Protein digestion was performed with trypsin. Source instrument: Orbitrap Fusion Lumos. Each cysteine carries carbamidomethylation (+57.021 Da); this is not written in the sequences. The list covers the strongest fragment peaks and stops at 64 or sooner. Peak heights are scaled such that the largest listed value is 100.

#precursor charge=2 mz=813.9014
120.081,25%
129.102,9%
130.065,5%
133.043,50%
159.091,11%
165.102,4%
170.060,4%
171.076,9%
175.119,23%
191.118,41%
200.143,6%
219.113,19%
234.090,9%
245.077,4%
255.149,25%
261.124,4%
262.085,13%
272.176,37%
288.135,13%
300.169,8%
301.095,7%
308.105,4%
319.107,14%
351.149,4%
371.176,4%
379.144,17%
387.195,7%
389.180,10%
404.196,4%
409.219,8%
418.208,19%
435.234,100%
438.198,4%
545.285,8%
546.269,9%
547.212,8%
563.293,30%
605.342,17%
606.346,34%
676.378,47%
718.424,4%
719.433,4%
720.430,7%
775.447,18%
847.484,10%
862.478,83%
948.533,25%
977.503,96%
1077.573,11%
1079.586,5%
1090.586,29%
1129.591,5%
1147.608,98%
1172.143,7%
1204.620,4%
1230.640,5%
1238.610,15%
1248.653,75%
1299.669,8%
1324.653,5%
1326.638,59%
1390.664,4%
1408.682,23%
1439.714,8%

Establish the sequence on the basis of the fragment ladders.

Given a precursor m/z of 813.9014 and a charge of 2+, the neutral mass equals 1625.788 Da.

y series, reading in from the C-terminus, initial value water plus a proton (19.018):
y1 175.119: +156.101 = R
y3 435.234: +260.115 = a gap, perhaps L/I + M(+15.99), or P + Y
y4 563.293: +128.059 = Q
y5 676.378: +113.085 = L/I
y6 775.447: +99.069 = V
y7 862.478: +87.031 = S
y8 977.503: +115.025 = D
y9 1090.586: +113.083 = L/I
y10 1147.608: +57.022 = G
y11 1248.653: +101.045 = T
y12 1408.682: +160.029 = C(+57.02)
Remainder from the last y ion to MH+: 218.11 = a gap, perhaps A + F

b ladder (N-terminus first), start = proton (1.007):
b2 219.113: +218.106 = a gap, perhaps A + F
b3 379.144: +160.031 = C(+57.02)

Sequence with mass gaps: <gap 218.106>CTGLDSVLQ<gap 260.115>R. L stands for leucine or isoleucine, which have the same mass.

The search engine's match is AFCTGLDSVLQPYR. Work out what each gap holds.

- AF: calculated 218.106, observed 218.106
- PY: calculated 260.116, observed 260.115
Peptide mass: 1625.787 Da (calculated).

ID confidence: very strong
Labelled peaks: y1+ (175.119); y3+ (435.234); y4+ (563.293); y5+ (676.378); y6+ (775.447); y7+ (862.478); y8+ (977.503); y9+ (1090.586); y10+ (1147.608); y11+ (1248.653); y12+ (1408.682); b2+ (219.113); b3+ (379.144); y3-NH3+ (418.208); y4-H2O+ (545.285); y4-NH3+ (546.269); y10-H2O+ (1129.591); y11-H2O+ (1230.640); a2+ (191.118); a3+ (351.149); int CT-CO (234.090); int PY (261.124); int CT (262.085); int CTG-H2O (301.095); int FC (308.105); int CTG (319.107); int QPY (389.180); immonium F (120.081); immonium C(cam) (133.043)